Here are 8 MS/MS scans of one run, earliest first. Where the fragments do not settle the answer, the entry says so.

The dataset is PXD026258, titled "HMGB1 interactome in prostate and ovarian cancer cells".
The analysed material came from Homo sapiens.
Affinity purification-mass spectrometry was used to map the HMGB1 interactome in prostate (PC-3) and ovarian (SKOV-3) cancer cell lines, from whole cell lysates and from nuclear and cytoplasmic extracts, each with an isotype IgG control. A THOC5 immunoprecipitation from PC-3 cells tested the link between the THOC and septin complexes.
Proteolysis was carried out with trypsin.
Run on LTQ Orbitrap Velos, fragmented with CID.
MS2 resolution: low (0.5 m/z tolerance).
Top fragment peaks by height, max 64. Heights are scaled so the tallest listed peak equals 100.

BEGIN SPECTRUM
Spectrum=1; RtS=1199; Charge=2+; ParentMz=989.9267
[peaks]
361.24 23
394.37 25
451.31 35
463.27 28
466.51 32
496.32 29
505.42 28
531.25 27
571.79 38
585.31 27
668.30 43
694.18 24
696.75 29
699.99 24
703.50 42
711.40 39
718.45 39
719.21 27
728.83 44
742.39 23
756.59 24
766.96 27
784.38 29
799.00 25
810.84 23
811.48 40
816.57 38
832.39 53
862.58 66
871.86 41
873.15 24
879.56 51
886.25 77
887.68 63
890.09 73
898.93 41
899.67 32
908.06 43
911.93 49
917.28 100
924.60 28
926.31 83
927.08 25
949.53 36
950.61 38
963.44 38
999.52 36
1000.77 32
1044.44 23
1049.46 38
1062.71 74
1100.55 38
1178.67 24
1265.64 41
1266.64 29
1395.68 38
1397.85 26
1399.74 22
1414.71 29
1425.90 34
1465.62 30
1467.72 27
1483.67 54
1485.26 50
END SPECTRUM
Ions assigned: 718.45: y6, 862.58: y8 +GS, 949.53: y9 +S, 1062.71: y10 +L, 1395.68: y13 +MSD, 810.84: y15^2 +HS, 496.32: b5, 1397.85: b14
Peptide matches: {"LSSAHSMSDLSGSHMSSEK picked at isotope +1": "uncertain"}

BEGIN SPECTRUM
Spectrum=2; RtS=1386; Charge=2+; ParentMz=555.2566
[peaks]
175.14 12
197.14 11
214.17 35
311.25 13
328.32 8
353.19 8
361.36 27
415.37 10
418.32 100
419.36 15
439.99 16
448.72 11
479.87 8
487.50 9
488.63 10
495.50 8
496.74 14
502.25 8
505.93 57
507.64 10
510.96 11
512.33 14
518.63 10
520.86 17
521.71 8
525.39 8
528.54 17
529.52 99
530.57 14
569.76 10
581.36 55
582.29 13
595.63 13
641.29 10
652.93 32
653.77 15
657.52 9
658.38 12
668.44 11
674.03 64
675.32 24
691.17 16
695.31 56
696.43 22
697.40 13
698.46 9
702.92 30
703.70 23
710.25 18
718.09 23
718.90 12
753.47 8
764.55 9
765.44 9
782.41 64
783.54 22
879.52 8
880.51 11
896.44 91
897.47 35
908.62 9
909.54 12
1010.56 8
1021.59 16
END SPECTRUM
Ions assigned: 175.14: y1 +R, 361.36: y2 +W, 418.32: y3 +G, 581.36: y4 +Y, 695.31: y5 +N, 782.41: y6 +S, 896.44: y7 +N, 448.72: y7^2, 1010.56: y8 +N, 505.93: y8^2, 214.17: b2 +VN, 328.32: b3 +N, 415.37: b4 +S, 879.52: y7-17, 197.14: b2-17, 311.25: b3-17, 512.33: b5-17, 675.32: b6-17, 419.36: y3 M+1, 582.29: y4 M+1, 696.43: y5 M+1, 783.54: y6 M+1, 897.47: y7 M+1
Peptide matches: {"VNNSNYGWR": "secure"}
Theoretical neutral mass: 1108.5050 Da; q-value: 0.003

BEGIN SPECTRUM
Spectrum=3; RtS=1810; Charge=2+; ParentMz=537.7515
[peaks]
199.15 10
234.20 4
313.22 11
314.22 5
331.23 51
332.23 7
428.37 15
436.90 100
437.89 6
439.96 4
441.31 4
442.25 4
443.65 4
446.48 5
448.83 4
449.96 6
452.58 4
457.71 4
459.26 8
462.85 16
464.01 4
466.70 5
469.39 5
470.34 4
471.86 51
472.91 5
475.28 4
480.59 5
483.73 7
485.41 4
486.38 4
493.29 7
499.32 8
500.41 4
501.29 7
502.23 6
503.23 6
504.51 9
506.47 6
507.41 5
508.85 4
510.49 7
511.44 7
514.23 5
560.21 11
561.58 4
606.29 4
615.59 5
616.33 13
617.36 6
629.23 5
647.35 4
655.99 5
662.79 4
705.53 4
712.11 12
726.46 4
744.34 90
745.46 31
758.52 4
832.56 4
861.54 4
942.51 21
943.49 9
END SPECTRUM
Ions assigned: 234.20: y2 +TN, 331.23: y3 +P, 459.26: y4 +Q, 606.29: y5 +F, 469.39: b4, 616.33: b5 +F, 744.34: b6 +Q, 942.51: b8 +PT, 471.86: b8^2, 313.22: y3-18, 442.25: y4-17, 436.90: y7-18^2, 726.46: b6-18, 462.85: b8-18^2, 617.36: b5 M+1, 745.46: b6 M+1, 943.49: b8 M+1
Peptide matches: {"SPHFFQPTN": "secure"}
Theoretical neutral mass: 1073.4930 Da; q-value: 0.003

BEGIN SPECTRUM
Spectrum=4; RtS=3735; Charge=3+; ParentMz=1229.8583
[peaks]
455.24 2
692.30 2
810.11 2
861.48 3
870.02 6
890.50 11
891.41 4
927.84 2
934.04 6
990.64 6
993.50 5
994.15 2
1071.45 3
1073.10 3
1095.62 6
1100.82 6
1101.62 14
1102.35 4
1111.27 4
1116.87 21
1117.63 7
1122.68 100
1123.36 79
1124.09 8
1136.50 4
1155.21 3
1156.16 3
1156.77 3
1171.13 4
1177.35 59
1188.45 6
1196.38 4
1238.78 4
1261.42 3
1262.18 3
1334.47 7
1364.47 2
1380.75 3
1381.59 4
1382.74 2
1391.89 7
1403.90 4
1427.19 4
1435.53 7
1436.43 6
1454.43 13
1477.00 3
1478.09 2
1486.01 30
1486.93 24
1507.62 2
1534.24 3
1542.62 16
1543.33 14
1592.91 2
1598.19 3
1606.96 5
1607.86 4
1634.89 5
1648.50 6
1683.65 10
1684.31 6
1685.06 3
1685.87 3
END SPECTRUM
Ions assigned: 890.50: y10, 1381.59: y15, 870.02: y19^2, 1136.50: y24^2, 1435.53: y29^2, 1486.01: y30^2 +T, 1542.62: y31^2 +I, 1683.65: y34^2 +PGQ, 1122.68: y34^3, 1177.35: y35^3 +Y, 1116.87: y34-18^3, 891.41: y10 M+1, 1382.74: y15 M+1
Peptide matches: {"SAYPGQITSNM[+15.9949]FCAGYLEGGKDSCQ[+0.9840]GDSGGPVVCSGK": "favoured"}

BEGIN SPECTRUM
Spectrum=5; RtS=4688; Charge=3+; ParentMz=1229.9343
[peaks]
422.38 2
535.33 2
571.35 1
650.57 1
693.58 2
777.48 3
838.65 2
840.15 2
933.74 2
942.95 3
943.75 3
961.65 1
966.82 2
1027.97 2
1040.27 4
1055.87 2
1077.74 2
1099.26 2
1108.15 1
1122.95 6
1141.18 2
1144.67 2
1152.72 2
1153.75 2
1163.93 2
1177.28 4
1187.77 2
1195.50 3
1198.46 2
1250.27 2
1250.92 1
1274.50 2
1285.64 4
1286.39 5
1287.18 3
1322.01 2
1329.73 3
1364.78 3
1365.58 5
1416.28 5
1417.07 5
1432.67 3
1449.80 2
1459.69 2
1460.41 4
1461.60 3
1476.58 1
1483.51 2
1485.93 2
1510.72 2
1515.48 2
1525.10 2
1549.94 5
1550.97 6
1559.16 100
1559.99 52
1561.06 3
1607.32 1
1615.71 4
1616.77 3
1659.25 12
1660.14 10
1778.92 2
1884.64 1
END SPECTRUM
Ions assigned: 777.48: y15^2, 1250.27: y24^2, 1285.64: y25^2 +A, 1416.28: y28^2 +CAS, 1459.69: y29^2 +S, 1659.25: y33^2, 1778.92: y17-18, 1559.16: y31^2 or b32^2
Peptide matches: {"VASISLPTSCASAGTQCLISGWGNTKSSGTSYPDVLK picked at isotope +1": "uncertain", "VASISLPTSCASAGTQCLISGWGN[+0.9840]TKSSGTSYPDVLK": "outside chance"}
The 1 Da shift has two readings: isotope or deamidation.

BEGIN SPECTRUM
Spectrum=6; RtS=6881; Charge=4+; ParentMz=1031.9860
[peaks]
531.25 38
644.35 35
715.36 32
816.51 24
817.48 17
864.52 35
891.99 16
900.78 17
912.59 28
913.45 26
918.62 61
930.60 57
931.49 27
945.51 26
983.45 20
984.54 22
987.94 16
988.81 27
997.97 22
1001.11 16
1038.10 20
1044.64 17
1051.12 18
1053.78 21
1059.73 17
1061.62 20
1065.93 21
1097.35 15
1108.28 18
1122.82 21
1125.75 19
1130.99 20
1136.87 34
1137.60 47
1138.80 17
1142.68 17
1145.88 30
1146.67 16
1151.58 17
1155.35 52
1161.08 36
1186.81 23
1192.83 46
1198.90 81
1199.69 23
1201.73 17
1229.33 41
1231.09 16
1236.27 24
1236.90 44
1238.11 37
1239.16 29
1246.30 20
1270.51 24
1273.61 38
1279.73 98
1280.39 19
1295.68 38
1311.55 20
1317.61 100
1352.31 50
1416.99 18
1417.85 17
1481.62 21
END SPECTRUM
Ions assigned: 531.25: y4, 644.35: y5 +L, 715.36: y6 +A, 816.51: y7 +T, 930.60: y8 +N, 1061.62: y9 +M, 1192.83: y31^3, 918.62: b17^2, 1295.68: b24^2, 1352.31: b25^2 +I, 1416.99: b26^2 +E, 1481.62: b27^2 +E, 987.94: b27^3, 1136.87: b31^3, 931.49: y8 M+1
Peptide matches: {"STSSGQYTGFNDHKPLDPETIAQDIEETMNTALNELR picked at isotope +2": "probable"}
Theoretical neutral mass: 4121.9124 Da

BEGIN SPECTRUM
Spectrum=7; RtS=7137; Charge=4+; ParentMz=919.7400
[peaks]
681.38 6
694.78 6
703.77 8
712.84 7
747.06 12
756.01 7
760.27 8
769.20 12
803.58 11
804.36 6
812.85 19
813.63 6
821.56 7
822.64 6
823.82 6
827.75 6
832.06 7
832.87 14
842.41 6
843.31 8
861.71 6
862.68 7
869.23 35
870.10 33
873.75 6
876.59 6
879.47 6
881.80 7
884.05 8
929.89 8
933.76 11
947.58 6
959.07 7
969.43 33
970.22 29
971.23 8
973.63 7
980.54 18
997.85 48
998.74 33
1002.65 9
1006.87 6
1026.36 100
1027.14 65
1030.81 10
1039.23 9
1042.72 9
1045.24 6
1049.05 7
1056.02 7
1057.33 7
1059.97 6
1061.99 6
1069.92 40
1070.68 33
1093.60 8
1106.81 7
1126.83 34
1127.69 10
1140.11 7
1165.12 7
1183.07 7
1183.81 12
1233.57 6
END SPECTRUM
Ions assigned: -
Peptide matches: unassigned

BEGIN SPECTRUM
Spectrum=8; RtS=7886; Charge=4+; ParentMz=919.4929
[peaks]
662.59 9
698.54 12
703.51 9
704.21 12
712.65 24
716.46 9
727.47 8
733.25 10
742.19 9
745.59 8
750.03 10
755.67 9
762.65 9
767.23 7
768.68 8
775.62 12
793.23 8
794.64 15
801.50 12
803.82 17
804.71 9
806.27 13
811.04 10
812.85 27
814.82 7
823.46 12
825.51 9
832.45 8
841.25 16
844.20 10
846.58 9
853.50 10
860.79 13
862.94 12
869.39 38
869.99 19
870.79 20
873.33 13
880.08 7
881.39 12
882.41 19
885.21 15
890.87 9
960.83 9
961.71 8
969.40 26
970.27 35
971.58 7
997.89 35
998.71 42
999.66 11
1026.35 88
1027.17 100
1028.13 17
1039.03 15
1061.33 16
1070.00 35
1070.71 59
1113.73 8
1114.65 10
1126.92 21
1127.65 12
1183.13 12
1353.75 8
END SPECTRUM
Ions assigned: 869.39: y16^2, 814.82: b16^2
Peptide matches: {"ELSKAKEIISAASPTTIPVLDALAQSM(ox)ITESMAIK picked at isotope +1": "uncertain", "ELSKAKEIISAASPTTIPVLDALAQSMITESM(ox)AIK picked at isotope +1": "outside chance"}
These differ only in where the modification sits.